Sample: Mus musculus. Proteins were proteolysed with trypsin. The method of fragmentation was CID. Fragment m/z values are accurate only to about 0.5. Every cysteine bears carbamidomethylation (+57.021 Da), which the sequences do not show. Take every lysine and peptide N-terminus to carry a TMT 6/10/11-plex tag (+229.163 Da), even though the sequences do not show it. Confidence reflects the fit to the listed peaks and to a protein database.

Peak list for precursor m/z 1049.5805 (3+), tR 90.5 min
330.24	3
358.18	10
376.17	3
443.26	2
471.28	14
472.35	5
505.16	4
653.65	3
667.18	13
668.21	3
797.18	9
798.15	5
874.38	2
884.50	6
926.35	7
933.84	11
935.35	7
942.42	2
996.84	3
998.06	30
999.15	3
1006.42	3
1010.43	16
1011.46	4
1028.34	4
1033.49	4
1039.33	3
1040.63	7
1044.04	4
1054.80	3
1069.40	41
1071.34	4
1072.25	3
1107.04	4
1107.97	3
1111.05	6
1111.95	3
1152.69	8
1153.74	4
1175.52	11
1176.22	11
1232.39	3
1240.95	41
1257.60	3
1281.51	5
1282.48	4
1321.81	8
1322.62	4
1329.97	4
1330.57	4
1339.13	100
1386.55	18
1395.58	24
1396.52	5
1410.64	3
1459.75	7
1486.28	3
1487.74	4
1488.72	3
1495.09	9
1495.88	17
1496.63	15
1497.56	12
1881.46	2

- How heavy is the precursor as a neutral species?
  The m/z less the proton mass (1.00728), all multiplied by 3, is 3145.720 Da.

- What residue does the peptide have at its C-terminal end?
  Lysine [K].

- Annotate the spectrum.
  376.17 [y(1)], 505.16 [y(2)], 797.18 [y(4)], 926.35 [y(5)], 1039.33 [y(6)], 1281.51 [y(8)], 1410.64 [y(9)], 884.50 [y(10)²⁺], 1033.49 [y(13)²⁺], 1069.40 [y(14)²⁺], 1240.95 [y(17)²⁺], 1339.13 [y(19)²⁺], 1395.58 [y(20)²⁺], 358.18 [b(1)], 471.28 [b(2)], 667.18 [b(4)], 1010.43 [b(7)], 933.84 [b(13)²⁺], 1054.80 [b(15)²⁺], 1111.05 [b(16)²⁺], 1175.52 [b(17)²⁺], 1321.81 [b(19)²⁺], 330.24 [a(1)], 443.26 [a(2)], 998.06 [y(12)²⁺ or b(14)²⁺], 1386.55 [b(20)²⁺ or y(20)-H2O²⁺], 472.35 [b(2)+i], 668.21 [b(4)+i], 798.15 [y(4)+i], 1011.46 [b(7)+i], 1282.48 [y(8)+i]

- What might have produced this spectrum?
  QLPVPMDAALNKEELLEYEEK
Confidence: very strong

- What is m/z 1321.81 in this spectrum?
  The signal at m/z 1321.81 corresponds to b(19)²⁺, namely the first 19 residues (QLPVPMDAALNKEELLEYE), charge 2+.

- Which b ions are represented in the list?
  b1, b2, b4, b7, b13, b15, b16, b17 and b19.

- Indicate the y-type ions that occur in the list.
  y1, y2, y4, y5, y6, y8, y9, y10, y13, y14, y17, y19 and y20.

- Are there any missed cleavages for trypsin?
  The chain stayed uncut after K12, which makes 1.